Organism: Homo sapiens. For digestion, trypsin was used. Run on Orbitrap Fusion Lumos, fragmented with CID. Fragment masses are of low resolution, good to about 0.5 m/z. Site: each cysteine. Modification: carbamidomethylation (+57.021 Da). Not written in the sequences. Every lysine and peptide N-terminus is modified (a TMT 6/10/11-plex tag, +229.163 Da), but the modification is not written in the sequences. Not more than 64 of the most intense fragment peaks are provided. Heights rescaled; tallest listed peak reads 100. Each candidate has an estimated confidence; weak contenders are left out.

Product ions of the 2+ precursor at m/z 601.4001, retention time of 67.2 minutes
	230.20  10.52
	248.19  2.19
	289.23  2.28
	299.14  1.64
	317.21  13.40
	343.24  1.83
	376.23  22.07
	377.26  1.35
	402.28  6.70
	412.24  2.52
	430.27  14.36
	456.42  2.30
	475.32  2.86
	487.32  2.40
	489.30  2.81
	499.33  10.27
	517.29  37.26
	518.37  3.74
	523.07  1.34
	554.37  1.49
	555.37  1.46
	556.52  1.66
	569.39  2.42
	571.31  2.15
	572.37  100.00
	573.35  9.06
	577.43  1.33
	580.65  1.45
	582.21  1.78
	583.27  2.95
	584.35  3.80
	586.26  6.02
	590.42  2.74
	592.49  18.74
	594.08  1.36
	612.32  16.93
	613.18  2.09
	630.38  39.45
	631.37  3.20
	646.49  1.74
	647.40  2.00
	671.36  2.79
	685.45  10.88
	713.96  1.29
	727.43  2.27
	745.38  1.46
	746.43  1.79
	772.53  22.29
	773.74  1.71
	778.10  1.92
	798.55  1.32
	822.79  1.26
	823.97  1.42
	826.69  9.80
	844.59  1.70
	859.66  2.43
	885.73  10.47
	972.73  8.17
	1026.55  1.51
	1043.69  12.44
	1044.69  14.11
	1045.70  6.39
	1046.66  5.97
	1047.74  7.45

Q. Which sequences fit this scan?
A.
#1 SISIPVK	firm

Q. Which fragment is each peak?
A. 289.23 a1; 317.21 b1; 376.23 y1; 377.26 y1 13C; 402.28 a2; 412.24 b2-18; 430.27 b2; 475.32 y2; 489.30 a3; 499.33 b3-18; 517.29 b3; 518.37 b3 13C; 572.37 y3; 573.35 y3 13C; 592.49 p-18^2; 612.32 b4-18; 613.18 b4-18 13C; 630.38 b4; 631.37 b4 13C; 685.45 y4; 727.43 b5; 772.53 y5; 826.69 b6; 885.73 y6

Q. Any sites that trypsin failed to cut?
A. Missed sites: 0.

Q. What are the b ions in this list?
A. b1, b2, b3, b4, b5 and b6.